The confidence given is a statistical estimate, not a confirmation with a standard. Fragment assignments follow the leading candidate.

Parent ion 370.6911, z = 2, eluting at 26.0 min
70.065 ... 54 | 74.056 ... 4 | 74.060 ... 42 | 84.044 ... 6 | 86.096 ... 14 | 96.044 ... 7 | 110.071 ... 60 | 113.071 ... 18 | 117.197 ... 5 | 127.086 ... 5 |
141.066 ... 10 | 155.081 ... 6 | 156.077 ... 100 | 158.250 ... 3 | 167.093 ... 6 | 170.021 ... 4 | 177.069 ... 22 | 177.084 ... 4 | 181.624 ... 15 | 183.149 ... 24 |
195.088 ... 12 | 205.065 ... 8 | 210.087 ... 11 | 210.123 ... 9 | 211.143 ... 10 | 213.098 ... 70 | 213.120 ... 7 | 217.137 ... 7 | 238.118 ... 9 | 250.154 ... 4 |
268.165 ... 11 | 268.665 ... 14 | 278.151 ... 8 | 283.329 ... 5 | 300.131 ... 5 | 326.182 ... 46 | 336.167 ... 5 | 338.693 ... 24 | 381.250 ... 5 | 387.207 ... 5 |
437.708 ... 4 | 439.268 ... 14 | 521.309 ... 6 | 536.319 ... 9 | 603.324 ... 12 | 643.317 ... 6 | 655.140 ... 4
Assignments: y1 +H at 156.08, y2 +G at 213.10, y3 +L at 326.18, y4 +I at 439.27, y5 +P at 536.32, y5++ at 268.67, b2 +M(ox)G at 205.07, y2-H2O at 195.09, b2-CH4SO at 141.07, b3-CH4SO at 238.12, b6-CH4SO at 521.31, a2 at 177.07, p-CH4SO++ at 338.69, int(GP-CO) at 127.09, int(GP) at 155.08, int(PI-CO) at 183.15, int(PI) at 211.14, int(GPI) at 268.17, int(GPIL) at 381.25, immonium P at 70.07, immonium L/I at 86.10, immonium H at 110.07
ID: M(ox)GPILGH [0.99]
PTMs: oxidation on M1; Calculated monoisotopic mass: 739.3687 Da; Mass error: -1.4 ppm; Explained intensity: 72%; Backbone bonds with an ion: 5 of 6; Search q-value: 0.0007; Protein's organism: Arabidopsis thaliana; Neutral mass: 739.368 Da; Order not fixed by the main ion series: M1-G2

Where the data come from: Sampled organism(s): Arabidopsis thaliana. Sample conditions: genotype: DCS2 overexpression (YFP tag); treatment: immunoprecipitation bait DCS2 (YFP tag). Proteolytic enzyme: trypsin. For these measurements the instrument was Orbitrap Fusion and fragmentation was done by HCD.